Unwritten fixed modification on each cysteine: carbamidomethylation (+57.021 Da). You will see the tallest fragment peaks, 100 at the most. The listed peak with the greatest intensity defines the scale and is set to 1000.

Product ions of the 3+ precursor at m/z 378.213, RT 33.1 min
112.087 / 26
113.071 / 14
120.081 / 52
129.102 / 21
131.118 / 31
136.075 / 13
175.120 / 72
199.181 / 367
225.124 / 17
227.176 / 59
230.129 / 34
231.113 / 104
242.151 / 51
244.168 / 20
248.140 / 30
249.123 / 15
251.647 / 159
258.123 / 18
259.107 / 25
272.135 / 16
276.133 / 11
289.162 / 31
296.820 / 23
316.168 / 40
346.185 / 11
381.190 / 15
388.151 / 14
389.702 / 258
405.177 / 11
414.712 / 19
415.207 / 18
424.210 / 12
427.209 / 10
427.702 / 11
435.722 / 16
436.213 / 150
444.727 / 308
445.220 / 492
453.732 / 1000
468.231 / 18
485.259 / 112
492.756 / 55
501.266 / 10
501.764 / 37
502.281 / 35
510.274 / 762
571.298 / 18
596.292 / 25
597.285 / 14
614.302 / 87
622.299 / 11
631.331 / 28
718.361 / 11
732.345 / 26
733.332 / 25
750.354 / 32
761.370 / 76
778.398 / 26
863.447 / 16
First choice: LLQFEGRNR, 99%
Monoisotopic mass: 1131.6149 Da | Share of listed intensity explained: 83% | Bonds covered: 7 of 8 | From protein: Cyclin-dependent kinase 16 (CDK16, Q00536) | Species: Homo sapiens | Observed mass: 1131.617 Da | Order not shown by the fragments: G6-R7
Labelled peaks: 453.732 y7^2+, 510.274 y8^2+, 445.220 y7-NH3^2+, 199.181 a2, 444.727 y7-H2O^2+, 389.702 y6^2+, 251.647 y4^2+, 485.259 y4-NH3, 614.302 y5-NH3, 761.370 y6-NH3, 175.120 y1, 227.176 b2, 120.081 imm(F), 242.151 internal LQ, 316.168 y5^2+, 501.764 y8-NH3^2+, 502.281 y4, 289.162 y2, 248.140 internal QF-CO, 631.331 y5, 112.087 imm(R-NH3), 778.398 y6, 272.135 y2-NH3, 381.190 y6-NH3^2+, 276.133 internal QF, 405.177 internal QFE, 501.266 y8-H2O^2+

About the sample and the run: The sample material stems from Homo sapiens. The enzyme used for digestion was trypsin. Which fragmentation method? HCD.